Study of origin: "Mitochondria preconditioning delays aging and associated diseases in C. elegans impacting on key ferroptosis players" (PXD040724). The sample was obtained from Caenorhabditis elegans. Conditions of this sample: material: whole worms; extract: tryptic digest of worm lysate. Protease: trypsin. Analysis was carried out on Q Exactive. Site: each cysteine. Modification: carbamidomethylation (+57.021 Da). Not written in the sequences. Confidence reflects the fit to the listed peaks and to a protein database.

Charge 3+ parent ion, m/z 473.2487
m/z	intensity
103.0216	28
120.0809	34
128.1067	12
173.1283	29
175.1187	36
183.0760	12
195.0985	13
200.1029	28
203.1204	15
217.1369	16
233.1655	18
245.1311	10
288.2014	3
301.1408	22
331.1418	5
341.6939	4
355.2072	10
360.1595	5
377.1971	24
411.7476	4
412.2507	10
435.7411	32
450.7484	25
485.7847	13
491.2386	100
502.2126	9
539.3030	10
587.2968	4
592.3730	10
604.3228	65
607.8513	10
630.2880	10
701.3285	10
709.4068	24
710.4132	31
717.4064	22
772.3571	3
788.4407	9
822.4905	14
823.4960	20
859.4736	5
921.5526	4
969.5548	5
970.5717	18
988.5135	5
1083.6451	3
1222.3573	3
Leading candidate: AQMVEAALINMAR (almost certain)
Chemical formula: C59H104N18O18S2 | Cleavages seen: 10 of 12 | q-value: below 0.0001 | Measured neutral mass: 1416.724 Da | Residues the ladder does not order: A1-Q2, M11-A12
Annotated peaks: 175.1187 -> y1 +R; 377.1971 -> y3 +MA; 491.2386 -> y4 +N; 604.3228 -> y5 +I; 717.4064 -> y6 +L; 788.4407 -> y7 +A; 859.4736 -> y8 +A; 988.5135 -> y9 +E; 200.1029 -> b2 +AQ; 331.1418 -> b3 +M; 630.2880 -> b6 +VEA; 701.3285 -> b7 +A; 587.2968 -> y5-NH3; 183.0760 -> b2-NH3; 360.1595 -> internal MVE